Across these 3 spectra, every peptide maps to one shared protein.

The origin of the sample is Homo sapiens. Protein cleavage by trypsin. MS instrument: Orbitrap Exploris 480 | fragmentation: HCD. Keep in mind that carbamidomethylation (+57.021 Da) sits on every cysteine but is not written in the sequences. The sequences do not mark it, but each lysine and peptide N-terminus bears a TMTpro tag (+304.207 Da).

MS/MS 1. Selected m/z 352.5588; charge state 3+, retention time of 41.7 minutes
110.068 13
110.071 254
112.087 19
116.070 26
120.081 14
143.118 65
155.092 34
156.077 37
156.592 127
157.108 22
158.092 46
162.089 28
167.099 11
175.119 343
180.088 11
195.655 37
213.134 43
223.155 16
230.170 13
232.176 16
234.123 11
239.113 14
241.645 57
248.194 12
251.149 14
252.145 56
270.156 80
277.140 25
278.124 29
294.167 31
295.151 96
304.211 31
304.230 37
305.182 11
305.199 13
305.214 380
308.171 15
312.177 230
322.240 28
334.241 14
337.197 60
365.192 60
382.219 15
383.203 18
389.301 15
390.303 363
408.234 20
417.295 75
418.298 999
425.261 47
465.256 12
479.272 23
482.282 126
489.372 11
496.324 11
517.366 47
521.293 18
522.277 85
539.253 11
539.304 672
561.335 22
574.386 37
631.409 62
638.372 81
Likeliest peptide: LVGGLHR
Confidence: secure, 99%
Could also be: none found
Ions assigned: {"418.298": "b1+", "539.304": "y5+", "305.214": "whole tag", "390.303": "a1+", "175.119": "y1+", "110.071": "immonium H", "312.177": "y2+", "156.592": "y2++", "482.282": "y4+", "295.151": "y2-NH3+", "522.277": "y5-NH3+", "638.372": "y6+", "270.156": "y5++", "631.409": "b4+", "365.192": "GGLH internal", "241.645": "y4++", "425.261": "y3+", "517.366": "b2+", "158.092": "y1-NH3+", "213.134": "y3++", "574.386": "b3+", "294.167": "y2-H2O+", "157.108": "y1-H2O+", "408.234": "y3-NH3+", "112.087": "immonium R-NH3", "223.155": "LH-CO internal", "308.171": "GLH internal", "251.149": "LH internal", "465.256": "y4-NH3+", "489.372": "a2+"}

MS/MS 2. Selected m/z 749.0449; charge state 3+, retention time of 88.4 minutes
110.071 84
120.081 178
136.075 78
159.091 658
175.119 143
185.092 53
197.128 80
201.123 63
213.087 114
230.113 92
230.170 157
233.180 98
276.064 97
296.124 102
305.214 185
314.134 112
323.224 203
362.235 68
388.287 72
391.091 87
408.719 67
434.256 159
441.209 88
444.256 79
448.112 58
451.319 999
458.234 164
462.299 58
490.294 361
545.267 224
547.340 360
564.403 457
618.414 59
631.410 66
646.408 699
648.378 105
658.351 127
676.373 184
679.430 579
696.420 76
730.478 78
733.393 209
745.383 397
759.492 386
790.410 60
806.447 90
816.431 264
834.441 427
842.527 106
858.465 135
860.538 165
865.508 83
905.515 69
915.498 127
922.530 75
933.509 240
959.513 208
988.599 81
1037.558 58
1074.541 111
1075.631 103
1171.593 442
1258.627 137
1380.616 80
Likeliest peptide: GQWGTVCDDGWDIK
Confidence: secure, 99%
Could also be: none found
Ions assigned: {"451.319": "y1+", "159.091": "immonium W", "679.430": "y3+", "564.403": "y2+", "834.441": "b5+", "490.294": "b2+", "816.431": "b5-H2O+", "933.509": "b6+", "733.393": "b4+", "305.214": "whole tag", "676.373": "b3+", "915.498": "b6-H2O+", "648.378": "a3+", "276.064": "CD internal", "806.447": "a5+", "391.091": "CDD internal", "865.508": "y4+", "1380.616": "b10+", "922.530": "y5+", "905.515": "a6+", "362.235": "b1+", "201.123": "TV internal", "462.299": "a2+", "448.112": "CDDG internal", "1037.558": "y6+"}

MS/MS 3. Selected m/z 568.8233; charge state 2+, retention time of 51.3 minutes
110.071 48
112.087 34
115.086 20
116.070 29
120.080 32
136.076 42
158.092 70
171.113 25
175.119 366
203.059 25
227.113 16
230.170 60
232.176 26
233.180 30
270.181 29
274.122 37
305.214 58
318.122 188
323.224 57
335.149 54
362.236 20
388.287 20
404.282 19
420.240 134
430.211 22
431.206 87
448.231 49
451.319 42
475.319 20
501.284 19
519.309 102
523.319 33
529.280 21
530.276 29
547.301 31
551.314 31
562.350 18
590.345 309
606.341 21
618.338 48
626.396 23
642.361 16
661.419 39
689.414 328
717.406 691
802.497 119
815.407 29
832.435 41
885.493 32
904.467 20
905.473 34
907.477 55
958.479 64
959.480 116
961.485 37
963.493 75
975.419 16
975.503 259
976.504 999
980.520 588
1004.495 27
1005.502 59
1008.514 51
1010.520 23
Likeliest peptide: DVAVLCR
Confidence: secure, 99%
Could also be: none found
Ions assigned: {"717.406": "y6+", "175.119": "y1+", "689.414": "b4+", "590.345": "b3+", "318.122": "y2-NH3+", "420.240": "b1+", "802.497": "b5+", "519.309": "b2+", "431.206": "y3-NH3+", "158.092": "y1-NH3+", "305.214": "whole tag", "335.149": "y2+", "448.231": "y3+", "618.338": "y5+", "661.419": "a4+", "274.122": "LC internal", "112.087": "immonium R-NH3", "547.301": "y4+", "270.181": "VAV internal", "530.276": "y4-NH3+", "171.113": "VA internal", "562.350": "a3+"}

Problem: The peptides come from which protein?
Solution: CD5 antigen-like (CD5L, O43866).

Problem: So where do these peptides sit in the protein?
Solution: LVGGLHR (26-32), GQWGTVCDDGWDIK (43-56), DVAVLCR (57-63).

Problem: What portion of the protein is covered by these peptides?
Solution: Out of 347 residues, 28; that is 8%.